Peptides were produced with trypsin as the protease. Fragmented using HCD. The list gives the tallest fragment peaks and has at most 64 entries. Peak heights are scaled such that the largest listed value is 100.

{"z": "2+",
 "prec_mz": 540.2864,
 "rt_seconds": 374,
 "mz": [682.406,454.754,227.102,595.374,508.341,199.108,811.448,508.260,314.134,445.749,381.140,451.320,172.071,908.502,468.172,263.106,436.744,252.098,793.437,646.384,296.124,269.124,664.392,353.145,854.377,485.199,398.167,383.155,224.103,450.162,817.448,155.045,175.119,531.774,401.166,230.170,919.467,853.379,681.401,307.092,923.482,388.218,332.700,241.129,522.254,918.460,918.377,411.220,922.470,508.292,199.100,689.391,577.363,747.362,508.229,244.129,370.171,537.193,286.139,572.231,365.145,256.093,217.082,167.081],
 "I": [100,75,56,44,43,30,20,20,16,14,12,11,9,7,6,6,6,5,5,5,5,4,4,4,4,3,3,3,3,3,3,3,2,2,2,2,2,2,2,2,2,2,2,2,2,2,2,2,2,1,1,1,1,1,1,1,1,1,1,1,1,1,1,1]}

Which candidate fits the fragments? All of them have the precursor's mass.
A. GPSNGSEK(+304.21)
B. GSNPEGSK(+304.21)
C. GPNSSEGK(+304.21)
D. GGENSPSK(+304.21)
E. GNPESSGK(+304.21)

GNPESSGK(+304.21), option E. Matched b and y ions by option: 1 for A, 3 for B, 5 for C, 1 for D and 12 for E.

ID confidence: 99%
Peak identities: {"451.320": "y1", "508.341": "y2", "595.374": "y3", "682.406": "y4", "811.448": "y5", "908.502": "y6", "454.754": "y6^2+", "172.071": "b2", "269.124": "b3", "398.167": "b4", "485.199": "b5", "572.231": "b6", "577.363": "y3-18", "664.392": "y4-18", "332.700": "y4-18^2+", "793.437": "y5-18", "445.749": "y6-18^2+", "155.045": "b2-17", "252.098": "b3-17", "381.140": "b4-17", "468.172": "b5-17", "241.129": "a3", "370.171": "a4", "531.774": "precursor-17^2+", "199.108": "PE-28 internal", "217.082": "ES internal", "227.102": "PE internal", "296.124": "PES-18 internal", "314.134": "PES internal", "401.166": "PESS internal"}